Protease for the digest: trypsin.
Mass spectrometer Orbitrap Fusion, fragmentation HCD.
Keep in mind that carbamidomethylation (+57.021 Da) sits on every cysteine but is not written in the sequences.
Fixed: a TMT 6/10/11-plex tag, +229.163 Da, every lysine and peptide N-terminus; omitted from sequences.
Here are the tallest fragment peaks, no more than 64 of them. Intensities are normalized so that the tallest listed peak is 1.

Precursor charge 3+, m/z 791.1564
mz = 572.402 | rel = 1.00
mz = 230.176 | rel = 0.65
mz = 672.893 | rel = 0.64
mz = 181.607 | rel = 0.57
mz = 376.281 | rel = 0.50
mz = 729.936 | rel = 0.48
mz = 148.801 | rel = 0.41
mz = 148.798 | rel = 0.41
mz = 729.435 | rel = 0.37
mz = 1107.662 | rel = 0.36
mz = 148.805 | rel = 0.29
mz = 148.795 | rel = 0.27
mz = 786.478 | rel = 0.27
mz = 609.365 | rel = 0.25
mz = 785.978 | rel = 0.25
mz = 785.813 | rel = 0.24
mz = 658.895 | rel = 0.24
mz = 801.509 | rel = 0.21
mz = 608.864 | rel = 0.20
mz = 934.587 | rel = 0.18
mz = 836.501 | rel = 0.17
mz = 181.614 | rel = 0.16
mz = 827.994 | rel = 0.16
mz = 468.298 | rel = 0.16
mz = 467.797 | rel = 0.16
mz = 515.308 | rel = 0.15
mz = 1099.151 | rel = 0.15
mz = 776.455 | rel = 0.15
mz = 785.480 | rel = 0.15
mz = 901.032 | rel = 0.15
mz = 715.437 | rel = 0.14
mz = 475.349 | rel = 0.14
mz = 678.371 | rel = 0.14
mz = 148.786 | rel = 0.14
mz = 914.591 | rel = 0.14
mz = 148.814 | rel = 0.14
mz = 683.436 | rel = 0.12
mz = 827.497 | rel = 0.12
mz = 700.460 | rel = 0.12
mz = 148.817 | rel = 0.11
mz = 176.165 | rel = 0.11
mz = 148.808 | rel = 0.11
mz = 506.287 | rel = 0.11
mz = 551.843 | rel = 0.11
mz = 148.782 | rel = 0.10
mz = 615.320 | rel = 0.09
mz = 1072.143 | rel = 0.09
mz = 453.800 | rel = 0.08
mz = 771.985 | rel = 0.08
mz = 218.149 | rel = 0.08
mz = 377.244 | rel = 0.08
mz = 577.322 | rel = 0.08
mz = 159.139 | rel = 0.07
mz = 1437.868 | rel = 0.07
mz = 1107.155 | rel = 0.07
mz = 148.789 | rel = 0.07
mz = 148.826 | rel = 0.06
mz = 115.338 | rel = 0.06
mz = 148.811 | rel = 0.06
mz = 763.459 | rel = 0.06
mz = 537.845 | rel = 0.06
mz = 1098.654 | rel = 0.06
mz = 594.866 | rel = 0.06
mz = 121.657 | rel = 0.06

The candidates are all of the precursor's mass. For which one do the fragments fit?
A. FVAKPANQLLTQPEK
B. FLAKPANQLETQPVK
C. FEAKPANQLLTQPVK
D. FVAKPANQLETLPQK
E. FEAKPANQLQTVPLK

FEAKPANQLLTQPVK, option C.

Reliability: near certain
Peak identities: 376.28 [y1], 377.24 [b1], 467.80 [b4++], 468.30 [b4++ isotope], 475.35 [y2], 506.29 [b2], 551.84 [b6++], 572.40 [y3], 577.32 [b3], 608.86 [b7++], 609.37 [b7++ isotope], 672.89 [b8++], 683.44 [y4-NH3], 700.46 [y4], 729.44 [b9++], 729.94 [b9++ isotope], 785.48 [precursor-NH3+++], 785.81 [precursor-NH3+++ isotope], 785.98 [b10++], 786.48 [b10++ isotope], 801.51 [y5], 827.50 [b11-H2O++], 827.99 [b11-NH3++], 836.50 [b11++], 914.59 [y6], 934.59 [b4], 1437.87 [y11]